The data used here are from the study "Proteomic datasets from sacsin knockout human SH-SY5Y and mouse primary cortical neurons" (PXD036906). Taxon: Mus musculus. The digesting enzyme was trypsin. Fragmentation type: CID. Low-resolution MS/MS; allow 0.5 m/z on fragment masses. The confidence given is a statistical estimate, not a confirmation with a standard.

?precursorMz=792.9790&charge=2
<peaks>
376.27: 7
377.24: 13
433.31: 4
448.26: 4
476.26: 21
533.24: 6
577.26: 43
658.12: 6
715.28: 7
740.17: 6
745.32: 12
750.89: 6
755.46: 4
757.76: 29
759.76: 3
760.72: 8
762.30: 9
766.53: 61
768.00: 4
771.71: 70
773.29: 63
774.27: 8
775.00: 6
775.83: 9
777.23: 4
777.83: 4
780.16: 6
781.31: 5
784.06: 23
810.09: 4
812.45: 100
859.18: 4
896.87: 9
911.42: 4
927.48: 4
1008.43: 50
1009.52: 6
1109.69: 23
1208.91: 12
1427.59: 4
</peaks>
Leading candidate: [TMT6plex]-FVTPVPGPQGK[TMT6plex]
Probability: 0.99
Chemical formula: C69[13C]8H123N15[15N]2O18 | Calculated mass: 1583.9441 Da | Matched intensity: 62% | Bonds covered: 9 of 10 | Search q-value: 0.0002 | Measured neutral mass: 1583.943 Da | Residues whose order the peaks leave open: P8-Q9
Peak assignments: 376.27: y1; 433.31: y2; 658.12: y4; 715.28: y5; 812.45: y6; 911.42: y7; 1008.43: y8; 1109.69: y9; 1208.91: y10; 377.24: b1; 476.26: b2; 577.26: b3; 773.29: b5; 927.48: b7; 755.46: b5-H2O; 448.26: a2; 745.32: a5; 784.06: precursor-H2O 2+; 774.27: b5 isotope; 1009.52: y8 isotope